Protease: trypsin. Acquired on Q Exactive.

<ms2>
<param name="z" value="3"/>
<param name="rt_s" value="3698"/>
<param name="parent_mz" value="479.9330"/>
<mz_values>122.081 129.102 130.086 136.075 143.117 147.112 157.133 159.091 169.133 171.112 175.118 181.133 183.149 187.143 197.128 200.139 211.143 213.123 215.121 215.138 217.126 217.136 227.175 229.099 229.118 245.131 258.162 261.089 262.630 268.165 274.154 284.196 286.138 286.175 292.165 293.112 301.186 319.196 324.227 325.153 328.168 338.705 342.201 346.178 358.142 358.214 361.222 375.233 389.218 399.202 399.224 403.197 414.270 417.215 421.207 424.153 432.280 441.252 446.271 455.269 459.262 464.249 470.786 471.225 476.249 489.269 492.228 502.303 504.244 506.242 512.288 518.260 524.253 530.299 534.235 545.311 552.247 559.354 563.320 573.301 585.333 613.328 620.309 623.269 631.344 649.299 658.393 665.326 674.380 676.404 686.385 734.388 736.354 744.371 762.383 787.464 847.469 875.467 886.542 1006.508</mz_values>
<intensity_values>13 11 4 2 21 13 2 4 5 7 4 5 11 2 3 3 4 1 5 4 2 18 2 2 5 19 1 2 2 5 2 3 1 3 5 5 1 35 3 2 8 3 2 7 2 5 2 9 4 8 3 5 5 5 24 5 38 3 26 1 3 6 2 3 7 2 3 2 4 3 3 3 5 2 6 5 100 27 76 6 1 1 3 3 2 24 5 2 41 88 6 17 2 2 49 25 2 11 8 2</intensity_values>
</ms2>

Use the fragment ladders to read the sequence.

Given a precursor m/z of 479.9330 and a charge of 3+, the neutral mass equals 1436.777 Da.

y series, read from the C-terminus, beginning at water plus a proton (19.018):
y1 147.112: +128.094 = K
y3 319.196: +172.084 = perhaps A + T (order unknown)
y4 432.280: +113.084 = L/I
y5 563.320: +131.040 = M
y6 676.404: +113.084 = L/I
y8 886.542: +210.138 = perhaps L/I + P (order unknown)
Remaining mass between the last y ion and MH+: 551.24 = a stretch that the mass alone does not identify

The b series goes from the N-terminus, and its starting value is a proton (1.007):
b2 292.165: +291.158 = perhaps K + Y (order unknown)
b3 421.207: +129.042 = E
b4 552.247: +131.040 = M
b5 649.299: +97.052 = P
b6 762.383: +113.084 = L/I
b7 875.467: +113.084 = L/I
b8 1006.508: +131.041 = M

Sequence with mass gaps: (291.158 Da)EMPLLML(172.084 Da)K. L stands for leucine or isoleucine, which have the same mass.

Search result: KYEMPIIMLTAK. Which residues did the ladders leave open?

KY weighs 291.158, for the gap of 291.158.
TA weighs 172.085, for the gap of 172.084.
Calculated mass 1436.777 Da; observed 1436.777 Da.

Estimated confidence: 0.99
Peaks accounted for:
- 552.247: b4
- 676.404: y6
- 563.320: y5
- 762.383: b6
- 432.280: y4
- 319.196: y3
- 649.299: b5
- 421.207: b3
- 245.131: internal-IM
- 217.136: internal-IM-CO
- 734.388: a6
- 147.112: y1
- 875.467: b7
- 129.102: y1-H2O
- 183.149: internal-PI-CO
- 328.168: internal-MLT-H2O
- 886.542: y8
- 346.178: internal-MLT
- 534.235: b4-H2O
- 414.270: y4-H2O
- 403.197: b3-H2O
- 424.153: internal-YEM
- 658.393: y6-H2O
- 268.165: internal-LTA-H2O
- 293.112: internal-YE
- 524.253: a4
- 358.214: internal-IIM
- 545.311: y5-H2O
- 417.215: internal-MLTA
- 292.165: b2
- 211.143: internal-PI
- 215.138: internal-LT
- 130.086: y1-NH3
- 197.128: internal-LT-H2O
- 338.705: y6^2
- 471.225: internal-EMPI
- 324.227: internal-PII
- 286.175: internal-LTA
- 200.139: y2-H2O
- 459.262: internal-IMLT
- 744.371: b6-H2O
- 847.469: a7
- 1006.508: b8
- 325.153: b5^2
- 227.175: internal-II
- 261.089: internal-EM
- 358.142: internal-EMP
- 187.143: internal-LT-CO
- 229.099: internal-MP
- 274.154: b2-H2O
- 136.075: imm. Y
- 455.269: internal-MPII
- 301.186: y3-H2O